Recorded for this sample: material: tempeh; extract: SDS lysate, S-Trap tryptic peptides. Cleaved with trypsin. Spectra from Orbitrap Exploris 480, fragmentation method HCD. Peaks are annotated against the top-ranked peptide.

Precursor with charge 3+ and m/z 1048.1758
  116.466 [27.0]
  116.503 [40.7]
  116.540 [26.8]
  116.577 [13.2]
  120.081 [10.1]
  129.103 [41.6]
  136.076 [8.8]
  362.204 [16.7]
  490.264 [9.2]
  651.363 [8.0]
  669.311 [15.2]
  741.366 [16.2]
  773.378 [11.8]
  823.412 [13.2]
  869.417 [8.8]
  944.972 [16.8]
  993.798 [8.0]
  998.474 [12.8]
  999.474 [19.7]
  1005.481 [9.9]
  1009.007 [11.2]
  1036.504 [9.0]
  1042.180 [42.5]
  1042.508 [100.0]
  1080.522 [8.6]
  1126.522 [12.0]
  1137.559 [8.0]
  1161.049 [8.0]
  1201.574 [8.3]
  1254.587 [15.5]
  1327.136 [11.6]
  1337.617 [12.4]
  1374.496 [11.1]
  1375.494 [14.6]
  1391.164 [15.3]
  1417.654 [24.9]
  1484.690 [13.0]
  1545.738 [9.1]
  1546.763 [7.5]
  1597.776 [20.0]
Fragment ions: y3 +SQK at 362.204 | y4 +Q at 490.264 | y7 +GGH at 741.366 | y8 +Q at 869.417 | y9 +E at 998.474 | y10 +Q at 1126.522 | y11 +Q at 1254.587 | y12 +Y at 1417.654 | y13 +K at 1545.738 | y13^2+ at 773.378 | b5 at 651.363 | b7 +GN[Deamidated] at 823.412 | b9 +QE at 1080.522 | b11 +QE at 1337.617 | b11^2+ at 669.311 | b12 +F at 1484.690 | b13 +L at 1597.776 | b15^2+ +KY at 944.972 | b16^2+ +Q at 1009.007 | b18^2+ +QE at 1137.559 | b19^2+ +Q at 1201.574 | b22^2+ +GGH at 1327.136 | b23^2+ +Q at 1391.164 | y1-H2O at 129.103 | precursor-H2O^3+ at 1042.180 | precursor-NH3^3+ at 1042.508 | imm. F at 120.081 | imm. Y at 136.076
Proposed sequence: RFYLAGN[Deamidated]QEQEFLKYQQEQGGHQSQK
Assignment confidence: 95%
Matched intensity: 72% | Cleavages seen: 14 of 25 | Measured neutral mass: 3141.506 Da